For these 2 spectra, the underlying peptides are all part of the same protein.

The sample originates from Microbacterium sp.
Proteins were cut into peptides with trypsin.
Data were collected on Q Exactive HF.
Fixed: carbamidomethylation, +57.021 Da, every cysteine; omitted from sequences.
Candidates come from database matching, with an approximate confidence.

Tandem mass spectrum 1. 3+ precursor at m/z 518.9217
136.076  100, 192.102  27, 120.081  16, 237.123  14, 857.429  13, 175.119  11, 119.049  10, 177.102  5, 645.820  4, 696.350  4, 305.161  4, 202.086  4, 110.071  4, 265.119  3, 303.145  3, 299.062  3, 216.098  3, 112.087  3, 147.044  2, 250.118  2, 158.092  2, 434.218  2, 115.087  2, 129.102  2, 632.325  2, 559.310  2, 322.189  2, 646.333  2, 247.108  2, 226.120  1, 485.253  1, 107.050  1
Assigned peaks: 175.119 is y1 +R, 322.189 is y2 +F, 485.253 is y3 +Y, 632.325 is y4 +F, 857.429 is y6 +PQ, 645.820 is y9++ +NYR, 696.350 is y10++ +T, 265.119 is b2 +YT, 158.092 is y1-NH3, 305.161 is y2-NH3, 247.108 is b2-H2O, 237.123 is a2, 216.098 is internal TN, 226.120 is internal PQ, 434.218 is internal NYR, 112.087 is immonium R-NH3, 120.081 is immonium F, 136.076 is immonium Y
Putative peptide: YTNYRPQFYFR
Confidence: high

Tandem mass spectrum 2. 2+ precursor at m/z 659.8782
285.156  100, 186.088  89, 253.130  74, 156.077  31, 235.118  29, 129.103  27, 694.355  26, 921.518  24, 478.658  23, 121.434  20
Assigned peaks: 156.077 is y1 +H, 253.130 is y2 +P, 694.355 is y7, 921.518 is y9 +VK, 186.088 is b2 +GQ, 285.156 is b3 +V, 235.118 is y2-H2O
Putative peptide: GQVIVKPGSVTPH
Confidence: high

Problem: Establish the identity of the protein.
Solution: Elongation factor Tu (tuf, A0ACD4B3X4, Microbacterium maritypicum).

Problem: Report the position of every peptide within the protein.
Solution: GQVIVKPGSVTPH (292-304), YTNYRPQFYFR (326-336).

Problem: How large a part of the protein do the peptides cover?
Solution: Coverage by residue: 24 of 396 (6%).